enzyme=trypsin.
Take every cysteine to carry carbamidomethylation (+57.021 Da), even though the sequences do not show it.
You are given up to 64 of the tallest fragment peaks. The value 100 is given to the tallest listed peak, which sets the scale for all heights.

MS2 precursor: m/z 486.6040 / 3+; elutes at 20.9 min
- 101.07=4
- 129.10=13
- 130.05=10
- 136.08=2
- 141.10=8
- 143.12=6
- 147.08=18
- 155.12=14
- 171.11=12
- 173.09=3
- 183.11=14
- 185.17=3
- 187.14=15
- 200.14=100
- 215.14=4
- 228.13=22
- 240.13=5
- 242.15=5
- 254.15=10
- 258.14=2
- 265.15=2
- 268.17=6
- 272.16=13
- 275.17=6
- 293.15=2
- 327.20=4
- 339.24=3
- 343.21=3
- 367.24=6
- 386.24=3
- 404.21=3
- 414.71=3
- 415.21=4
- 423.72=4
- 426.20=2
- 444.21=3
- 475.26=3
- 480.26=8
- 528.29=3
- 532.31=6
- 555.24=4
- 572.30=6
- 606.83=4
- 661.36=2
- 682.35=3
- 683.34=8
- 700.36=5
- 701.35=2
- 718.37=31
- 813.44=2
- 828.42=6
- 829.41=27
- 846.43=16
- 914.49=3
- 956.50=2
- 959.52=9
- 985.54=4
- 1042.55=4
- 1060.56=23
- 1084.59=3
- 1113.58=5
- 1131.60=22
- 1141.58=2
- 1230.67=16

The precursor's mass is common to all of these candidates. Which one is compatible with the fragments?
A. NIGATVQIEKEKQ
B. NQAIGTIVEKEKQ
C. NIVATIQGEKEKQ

Selected: C, NIVATIQGEKEKQ.

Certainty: almost certain, 99%
Fragment matches: {"101.07": "immonium Q", "130.05": "y1-NH3", "143.12": "int VA-CO", "147.08": "y1", "171.11": "int VA", "173.09": "int AT", "187.14": "int TI-CO", "200.14": "a2", "215.14": "int TI", "228.13": "b2", "242.15": "int IQ", "254.15": "int VAT-H2O", "258.14": "y2-NH3", "272.16": "int VAT", "275.17": "y2", "327.20": "b3", "386.24": "int KEK", "404.21": "y3", "414.71": "y7-H2O^2", "415.21": "y7-NH3^2", "423.72": "y7^2", "444.21": "int GEKE", "480.26": "y8^2", "532.31": "y4", "606.83": "y11-H2O^2", "661.36": "y5", "700.36": "y6-H2O", "701.35": "y6-NH3", "718.37": "y6", "828.42": "y7-H2O", "829.41": "y7-NH3", "846.43": "y7", "959.52": "y8", "1042.55": "y9-H2O", "1060.56": "y9", "1113.58": "y10-H2O", "1131.60": "y10", "1230.67": "y11"}